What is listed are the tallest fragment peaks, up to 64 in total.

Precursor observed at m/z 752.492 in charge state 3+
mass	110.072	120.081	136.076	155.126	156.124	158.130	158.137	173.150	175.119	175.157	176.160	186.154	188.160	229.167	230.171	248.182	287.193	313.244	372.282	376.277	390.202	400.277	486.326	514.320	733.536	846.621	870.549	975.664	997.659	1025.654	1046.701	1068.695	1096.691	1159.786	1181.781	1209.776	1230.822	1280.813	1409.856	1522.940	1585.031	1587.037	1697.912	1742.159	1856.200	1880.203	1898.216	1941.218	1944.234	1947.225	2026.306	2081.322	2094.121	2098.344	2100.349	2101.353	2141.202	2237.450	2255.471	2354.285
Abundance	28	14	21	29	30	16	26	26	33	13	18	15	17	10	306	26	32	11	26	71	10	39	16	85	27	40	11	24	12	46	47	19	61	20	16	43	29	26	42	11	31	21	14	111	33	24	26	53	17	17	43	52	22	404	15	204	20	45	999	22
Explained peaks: 230.171 tag ion; 287.193 b1+; 372.282 a2+; 376.277 y1+; 400.277 b2+; 486.326 a3+; 514.320 b3+; 733.536 y2+; 846.621 y3+; 975.664 y4+; 997.659 a6+; 1025.654 b6+; 1046.701 y5+; 1068.695 a7+; 1096.691 b7+; 1159.786 y6+; 1181.781 a8+; 1209.776 b8+; 1230.822 y7+; 1280.813 b9+; 1409.856 b10+; 1522.940 b11+; 1742.159 y10+; 1856.200 y11+; 1880.203 b12+; 2255.471 precursor+
Suggested sequence: (tmt)-GLNPGK(tmt)AIAEIK(tmt)K(tmt) - very strong, 99%
Chemical formula: C92[13C]16H187N21[15N]4O25; Calculated monoisotopic mass: 2254.4548 Da; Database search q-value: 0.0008; Precursor neutral mass: 2254.454 Da

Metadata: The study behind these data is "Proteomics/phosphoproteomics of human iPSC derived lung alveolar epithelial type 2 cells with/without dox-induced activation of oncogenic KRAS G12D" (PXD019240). Biological source: Homo sapiens. The sample: strain: iPSC line with NKX2-1 GFP and SFTPC tdTomato reporters; material: iPSC-derived alveolar epithelial type 2 cells; genotype: doxycycline-inducible KRAS G12D in AAVS1; extract: whole proteome; tmt mix: doxycycline vs vehicle. Digest: trypsin. Run on Q Exactive HF-X. Peaks come from MaxQuant's processed lists, in which most multiply charged fragments are given as 1+.